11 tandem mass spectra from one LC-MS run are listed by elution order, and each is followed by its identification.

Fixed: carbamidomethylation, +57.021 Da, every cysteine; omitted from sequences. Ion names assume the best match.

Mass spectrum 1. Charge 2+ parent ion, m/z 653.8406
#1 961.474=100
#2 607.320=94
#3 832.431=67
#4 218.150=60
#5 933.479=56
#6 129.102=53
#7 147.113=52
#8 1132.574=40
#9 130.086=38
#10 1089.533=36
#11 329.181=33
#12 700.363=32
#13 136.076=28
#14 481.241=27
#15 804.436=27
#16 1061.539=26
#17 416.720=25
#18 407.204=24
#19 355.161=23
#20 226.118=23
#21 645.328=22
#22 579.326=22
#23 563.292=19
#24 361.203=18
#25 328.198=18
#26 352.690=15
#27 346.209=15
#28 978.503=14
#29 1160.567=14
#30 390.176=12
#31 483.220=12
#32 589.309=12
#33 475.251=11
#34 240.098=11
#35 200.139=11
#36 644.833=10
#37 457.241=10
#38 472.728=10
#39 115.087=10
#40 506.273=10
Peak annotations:
147.113,y1
218.150,y2
346.209,y3
475.251,y4
700.363,y6
407.204,b3
506.273,b4
607.320,b5
352.690,b6(2+)
832.431,b7
416.720,b7(2+)
961.474,b8
481.241,b8(2+)
1089.533,b9
1160.567,b10
129.102,y1-H2O
130.086,y1-NH3
200.139,y2-H2O
328.198,y3-H2O
329.181,y3-NH3
457.241,y4-H2O
390.176,b3-NH3
589.309,b5-H2O
472.728,b8-NH3(2+)
579.326,a5
804.436,a7
933.479,a8
1061.539,a9
1132.574,a10
644.833,precursor-H2O(2+)
645.328,precursor-NH3(2+)
226.118,PQ internal
355.161,PQE internal
483.220,PQEQ internal
136.076,Y immonium
Top candidate: YSRVTPQEQAK
Estimated confidence: 0.99
Runners-up: none in contention
Formula: C56H91N17O19
Mass error: -0.8 ppm
Intensity explained: 94%
Cleavages seen: 8 of 10

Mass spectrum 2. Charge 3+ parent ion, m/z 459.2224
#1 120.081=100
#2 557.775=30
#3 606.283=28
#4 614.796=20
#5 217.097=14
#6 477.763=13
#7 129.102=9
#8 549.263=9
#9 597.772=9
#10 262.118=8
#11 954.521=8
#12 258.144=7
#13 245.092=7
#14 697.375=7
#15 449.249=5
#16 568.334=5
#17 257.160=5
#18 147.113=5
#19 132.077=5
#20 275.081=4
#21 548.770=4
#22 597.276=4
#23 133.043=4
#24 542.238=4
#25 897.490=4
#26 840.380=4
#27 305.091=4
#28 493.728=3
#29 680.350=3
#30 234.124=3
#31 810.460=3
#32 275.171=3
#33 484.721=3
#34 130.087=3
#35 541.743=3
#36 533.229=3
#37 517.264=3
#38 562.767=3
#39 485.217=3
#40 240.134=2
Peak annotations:
147.113,y1
275.171,y2
568.334,y4
697.375,y5
810.460,y6
897.490,y7
449.249,y7(2+)
954.521,y8
477.763,y8(2+)
557.775,y9(2+)
614.796,y10(2+)
262.118,b2
129.102,y1-H2O
130.087,y1-NH3
257.160,y2-H2O
258.144,y2-NH3
680.350,y5-NH3
548.770,y9-H2O(2+)
549.263,y9-NH3(2+)
245.092,b2-NH3
542.238,b9-H2O(2+)
234.124,a2
275.081,NC internal
305.091,CGS internal
120.081,F immonium
133.043,C(cam) immonium
Top candidate: FNCGSIERHQK
Estimated confidence: 0.99
Runners-up: none in contention
Formula: C57H90N20O18S
Mass error: -0.7 ppm
Intensity explained: 76%
Cleavages seen: 9 of 10

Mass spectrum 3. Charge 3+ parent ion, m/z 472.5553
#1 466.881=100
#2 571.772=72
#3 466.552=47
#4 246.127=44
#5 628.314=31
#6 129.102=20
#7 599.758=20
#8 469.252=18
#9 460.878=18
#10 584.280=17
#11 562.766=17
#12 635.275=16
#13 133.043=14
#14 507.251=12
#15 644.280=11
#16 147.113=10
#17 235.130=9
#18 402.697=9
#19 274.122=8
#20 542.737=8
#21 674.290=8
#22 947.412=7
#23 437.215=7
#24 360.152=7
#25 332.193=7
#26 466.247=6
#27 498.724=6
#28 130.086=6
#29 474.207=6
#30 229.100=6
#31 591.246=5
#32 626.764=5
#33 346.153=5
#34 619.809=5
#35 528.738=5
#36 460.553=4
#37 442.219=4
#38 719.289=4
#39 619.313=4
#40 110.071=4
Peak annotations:
147.113,y1
332.193,y3
469.252,y4
235.130,y4(2+)
584.280,y5
507.251,y8(2+)
571.772,y9(2+)
628.314,y10(2+)
274.122,b2
360.152,b5(2+)
947.412,b7
474.207,b7(2+)
542.737,b8(2+)
599.758,b9(2+)
635.275,b10(2+)
129.102,y1-H2O
130.086,y1-NH3
562.766,y9-H2O(2+)
619.313,y10-H2O(2+)
591.246,b9-NH3(2+)
626.764,b10-NH3(2+)
133.043,a1
246.127,a2
466.552,precursor-H2O(3+)
466.881,precursor-NH3(3+)
110.071,H immonium
619.809,y10-H2O(2+)+i
Top candidate: CLERCLDHNAK
Estimated confidence: 0.99
Runners-up: none in contention
Formula: C56H94N20O19S2
Mass error: -0.3 ppm
Intensity explained: 85%
Cleavages seen: 9 of 10

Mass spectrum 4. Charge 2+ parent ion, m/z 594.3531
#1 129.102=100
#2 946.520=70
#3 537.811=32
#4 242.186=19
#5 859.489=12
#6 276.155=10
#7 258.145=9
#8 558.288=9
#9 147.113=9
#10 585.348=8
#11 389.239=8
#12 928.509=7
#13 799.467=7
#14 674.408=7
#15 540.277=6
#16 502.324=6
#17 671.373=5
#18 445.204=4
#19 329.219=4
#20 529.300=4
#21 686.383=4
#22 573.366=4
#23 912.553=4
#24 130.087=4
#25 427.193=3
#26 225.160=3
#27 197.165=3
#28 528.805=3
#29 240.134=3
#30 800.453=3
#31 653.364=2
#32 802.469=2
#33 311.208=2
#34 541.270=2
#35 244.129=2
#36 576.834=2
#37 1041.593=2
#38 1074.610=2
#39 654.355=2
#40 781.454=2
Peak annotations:
147.113,y1
276.155,y2
389.239,y3
502.324,y4
573.366,y5
674.408,y6
802.469,y7
859.489,y8
946.520,y9
1074.610,y10
537.811,y10(2+)
242.186,b2
329.219,b3
686.383,b7
799.467,b8
912.553,b9
1041.593,b10
129.102,y1-H2O
130.087,y1-NH3
258.145,y2-H2O
928.509,y9-H2O
528.805,y10-H2O(2+)
529.300,y10-NH3(2+)
225.160,b2-NH3
311.208,b3-H2O
781.454,b8-H2O
585.348,precursor-H2O(2+)
Top candidate: LKSGQTALIEK
Estimated confidence: 0.99
Runners-up: none in contention
Formula: C52H94N14O17
Mass error: -0.4 ppm
Intensity explained: 88%
Cleavages seen: 10 of 10

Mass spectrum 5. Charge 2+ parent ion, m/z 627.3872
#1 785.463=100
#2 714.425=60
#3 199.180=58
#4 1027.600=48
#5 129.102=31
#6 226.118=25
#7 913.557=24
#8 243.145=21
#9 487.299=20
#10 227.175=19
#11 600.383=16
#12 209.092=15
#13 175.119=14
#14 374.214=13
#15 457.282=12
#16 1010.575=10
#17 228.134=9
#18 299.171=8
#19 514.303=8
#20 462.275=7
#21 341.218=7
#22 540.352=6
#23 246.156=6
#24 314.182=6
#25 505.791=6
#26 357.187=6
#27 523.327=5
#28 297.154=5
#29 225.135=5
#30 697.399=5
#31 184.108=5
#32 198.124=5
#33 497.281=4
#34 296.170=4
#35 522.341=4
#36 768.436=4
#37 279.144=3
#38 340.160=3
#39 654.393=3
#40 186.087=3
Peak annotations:
175.119,y1
246.156,y2
374.214,y3
487.299,y4
600.383,y5
714.425,y6
785.463,y7
913.557,y8
457.282,y8(2+)
1027.600,y9
514.303,y9(2+)
227.175,b2
341.218,b3
540.352,b5
654.393,b6
357.187,y3-NH3
697.399,y6-NH3
768.436,y7-NH3
1010.575,y9-NH3
505.791,y9-NH3(2+)
522.341,b5-H2O
523.327,b5-NH3
199.180,a2
186.087,AN internal
228.134,IN internal
243.145,NK internal
299.171,ANL internal
314.182,NKA internal
Top candidate: LINKANLIQAR
Estimated confidence: 0.99
Runners-up: none in contention
Formula: C55H100N18O15
Mass error: -1.4 ppm
Intensity explained: 82%
Cleavages seen: 9 of 10

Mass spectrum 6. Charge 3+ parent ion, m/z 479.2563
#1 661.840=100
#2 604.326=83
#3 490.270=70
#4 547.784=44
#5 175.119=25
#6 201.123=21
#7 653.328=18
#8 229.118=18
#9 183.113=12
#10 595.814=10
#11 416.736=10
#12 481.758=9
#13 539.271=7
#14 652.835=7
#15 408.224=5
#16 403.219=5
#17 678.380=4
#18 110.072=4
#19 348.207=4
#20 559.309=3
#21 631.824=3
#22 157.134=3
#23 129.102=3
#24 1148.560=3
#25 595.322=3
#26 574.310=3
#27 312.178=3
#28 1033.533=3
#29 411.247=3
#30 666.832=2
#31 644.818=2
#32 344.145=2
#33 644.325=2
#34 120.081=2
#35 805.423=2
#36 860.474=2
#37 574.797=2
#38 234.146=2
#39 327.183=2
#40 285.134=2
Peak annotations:
175.119,y1
312.178,y2
411.247,y3
348.207,y5(2+)
416.736,y6(2+)
490.270,y7(2+)
547.784,y8(2+)
604.326,y9(2+)
403.219,y9(3+)
661.840,y10(2+)
229.118,b2
678.380,y5-NH3
408.224,y6-NH3(2+)
481.758,y7-NH3(2+)
539.271,y8-NH3(2+)
595.322,y9-H2O(2+)
595.814,y9-NH3(2+)
652.835,y10-H2O(2+)
653.328,y10-NH3(2+)
201.123,a2
285.134,FH internal
344.145,DLD internal
110.072,H immonium
120.081,F immonium
Top candidate: LDLDFHQRVHR
Estimated confidence: 0.99
Runners-up: none in contention
Formula: C63H98N22O17
Mass error: -0.7 ppm
Intensity explained: 90%
Cleavages seen: 9 of 10

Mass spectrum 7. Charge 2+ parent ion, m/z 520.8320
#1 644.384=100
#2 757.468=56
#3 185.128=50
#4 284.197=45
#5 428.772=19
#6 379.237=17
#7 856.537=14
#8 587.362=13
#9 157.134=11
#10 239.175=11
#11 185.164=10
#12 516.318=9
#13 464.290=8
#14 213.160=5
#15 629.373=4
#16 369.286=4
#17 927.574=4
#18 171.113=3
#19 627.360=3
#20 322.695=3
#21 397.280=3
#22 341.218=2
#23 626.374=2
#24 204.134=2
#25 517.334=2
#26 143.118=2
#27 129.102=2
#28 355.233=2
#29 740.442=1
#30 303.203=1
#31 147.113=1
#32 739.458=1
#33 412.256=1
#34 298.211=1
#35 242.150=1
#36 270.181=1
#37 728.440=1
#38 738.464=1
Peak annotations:
147.113,y1
204.134,y2
303.203,y3
587.362,y6
644.384,y7
322.695,y7(2+)
757.468,y8
379.237,y8(2+)
856.537,y9
428.772,y9(2+)
927.574,y10
464.290,y10(2+)
185.128,b2
284.197,b3
397.280,b4
738.464,b8
129.102,y1-H2O
627.360,y7-NH3
740.442,y8-NH3
157.134,a2
369.286,a4
143.118,AV-CO internal
171.113,AV internal
185.164,VL-CO internal
213.160,VL internal
242.150,LGA internal
270.181,VLG internal
341.218,AVLG internal
Top candidate: LAVLGAGRVGK
Estimated confidence: 0.99
Runners-up: none in contention
Formula: C46H85N15O12
Mass error: -0.7 ppm
Intensity explained: 92%
Cleavages seen: 8 of 10

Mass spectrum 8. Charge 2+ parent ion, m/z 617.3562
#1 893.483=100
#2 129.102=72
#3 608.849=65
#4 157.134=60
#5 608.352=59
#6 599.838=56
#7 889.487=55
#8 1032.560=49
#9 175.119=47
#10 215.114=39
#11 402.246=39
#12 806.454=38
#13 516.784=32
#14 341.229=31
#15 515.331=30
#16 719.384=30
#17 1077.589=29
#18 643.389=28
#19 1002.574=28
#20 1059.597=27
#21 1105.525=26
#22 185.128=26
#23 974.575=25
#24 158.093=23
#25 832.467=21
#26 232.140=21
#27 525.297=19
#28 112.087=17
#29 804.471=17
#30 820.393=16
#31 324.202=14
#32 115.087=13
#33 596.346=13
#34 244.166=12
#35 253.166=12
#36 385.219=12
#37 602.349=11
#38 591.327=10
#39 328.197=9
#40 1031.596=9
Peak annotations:
175.119,y1
232.140,y2
402.246,y4
515.331,y5
643.389,y6
806.454,y7
893.483,y8
525.297,y9(2+)
185.128,b2
341.229,b3
591.327,b5
719.384,b6
832.467,b7
889.487,b8
1002.574,b9
1059.597,b10
158.093,y1-NH3
215.114,y2-NH3
328.197,y3-NH3
385.219,y4-NH3
1032.560,y9-NH3
516.784,y9-NH3(2+)
324.202,b3-NH3
157.134,a2
804.471,a7
974.575,a9
1031.596,a10
608.352,precursor-H2O(2+)
608.849,precursor-NH3(2+)
112.087,R-NH3 immonium
Top candidate: ALRSYQLGIGR
Estimated confidence: 0.99
Runners-up: none in contention
Formula: C54H92N18O15
Mass error: -0.9 ppm
Intensity explained: 79%
Cleavages seen: 9 of 10

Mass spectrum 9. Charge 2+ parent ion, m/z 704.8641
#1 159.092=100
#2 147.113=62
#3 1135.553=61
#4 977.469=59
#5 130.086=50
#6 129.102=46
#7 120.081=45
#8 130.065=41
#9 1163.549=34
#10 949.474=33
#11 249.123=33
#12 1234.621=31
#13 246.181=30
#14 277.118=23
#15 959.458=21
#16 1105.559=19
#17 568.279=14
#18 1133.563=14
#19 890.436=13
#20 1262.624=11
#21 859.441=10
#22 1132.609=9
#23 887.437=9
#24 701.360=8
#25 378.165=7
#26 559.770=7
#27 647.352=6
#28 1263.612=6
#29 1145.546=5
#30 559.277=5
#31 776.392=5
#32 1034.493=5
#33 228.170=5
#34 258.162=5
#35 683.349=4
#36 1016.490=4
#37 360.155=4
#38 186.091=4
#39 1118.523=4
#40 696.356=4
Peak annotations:
147.113,y1
246.181,y2
1132.609,y9
277.118,b2
378.165,b3
647.352,b5
776.392,b6
890.436,b7
977.469,b8
1163.549,b9
1262.624,b10
129.102,y1-H2O
130.086,y1-NH3
228.170,y2-H2O
360.155,b3-H2O
959.458,b8-H2O
1145.546,b9-H2O
249.123,a2
949.474,a8
1135.553,a9
1234.621,a10
696.356,precursor-NH3(2+)
120.081,F immonium
159.092,W immonium
Top candidate: FETLRENSWVK
Estimated confidence: 0.99
Runners-up: none in contention
Formula: C64H97N17O19
Mass error: -0.7 ppm
Intensity explained: 81%
Cleavages seen: 8 of 10

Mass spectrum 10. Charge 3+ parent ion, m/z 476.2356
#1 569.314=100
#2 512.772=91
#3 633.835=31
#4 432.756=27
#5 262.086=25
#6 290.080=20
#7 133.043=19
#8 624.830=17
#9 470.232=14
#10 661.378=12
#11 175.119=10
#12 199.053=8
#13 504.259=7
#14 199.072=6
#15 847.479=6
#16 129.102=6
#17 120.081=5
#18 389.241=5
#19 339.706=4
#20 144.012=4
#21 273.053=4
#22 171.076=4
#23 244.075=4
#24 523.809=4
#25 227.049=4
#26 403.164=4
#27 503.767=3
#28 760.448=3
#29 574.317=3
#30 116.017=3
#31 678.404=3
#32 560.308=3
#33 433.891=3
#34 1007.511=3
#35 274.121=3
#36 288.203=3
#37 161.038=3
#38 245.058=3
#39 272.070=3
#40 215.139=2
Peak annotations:
175.119,y1
288.203,y2
678.404,y5
339.706,y5(2+)
389.241,y6(2+)
432.756,y7(2+)
512.772,y8(2+)
569.314,y9(2+)
633.835,y10(2+)
290.080,b2
403.164,b3
661.378,y5-NH3
760.448,y6-NH3
847.479,y7-NH3
1007.511,y8-NH3
503.767,y8-H2O(2+)
504.259,y8-NH3(2+)
560.308,y9-H2O(2+)
624.830,y10-H2O(2+)
272.070,b2-H2O
133.043,a1
262.086,a2
470.232,precursor-H2O(3+)
274.121,IC internal
120.081,F immonium
Top candidate: CEICSVSFRLR
Estimated confidence: 0.99
Runners-up: none in contention
Formula: C59H99N19O18S2
Mass error: -0.5 ppm
Intensity explained: 87%
Cleavages seen: 8 of 10

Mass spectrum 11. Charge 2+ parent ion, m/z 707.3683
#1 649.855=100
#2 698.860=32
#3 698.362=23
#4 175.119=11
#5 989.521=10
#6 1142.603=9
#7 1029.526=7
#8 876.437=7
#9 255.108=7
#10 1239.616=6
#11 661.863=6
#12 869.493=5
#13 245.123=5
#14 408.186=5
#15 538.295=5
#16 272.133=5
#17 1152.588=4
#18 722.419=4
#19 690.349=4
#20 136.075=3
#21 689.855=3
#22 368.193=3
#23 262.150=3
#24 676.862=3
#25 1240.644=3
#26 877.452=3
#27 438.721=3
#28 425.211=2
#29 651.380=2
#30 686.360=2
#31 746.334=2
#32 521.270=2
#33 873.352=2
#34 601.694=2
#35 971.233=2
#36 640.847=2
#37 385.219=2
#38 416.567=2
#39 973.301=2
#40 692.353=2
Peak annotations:
175.119,y1
262.150,y2
425.211,y3
538.295,y4
651.380,y5
722.419,y6
869.493,y7
1029.526,y8
1142.603,y9
649.855,y10(2+)
272.133,b2
385.219,b3
876.437,b7
438.721,b7(2+)
989.521,b8
1152.588,b9
1239.616,b10
245.123,y2-NH3
408.186,y3-NH3
521.270,y4-NH3
640.847,y10-H2O(2+)
255.108,b2-NH3
368.193,b3-NH3
746.334,b6-NH3
698.362,precursor-H2O(2+)
698.860,precursor-NH3(2+)
136.075,Y immonium
Top candidate: DRLCFAILYSR
Estimated confidence: 0.99
Runners-up: none in contention
Formula: C63H100N18O17S
Mass error: -1.0 ppm
Intensity explained: 89%
Cleavages seen: 10 of 10

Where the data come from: For these spectra the fragmentation method was HCD. Material: synthetic peptides.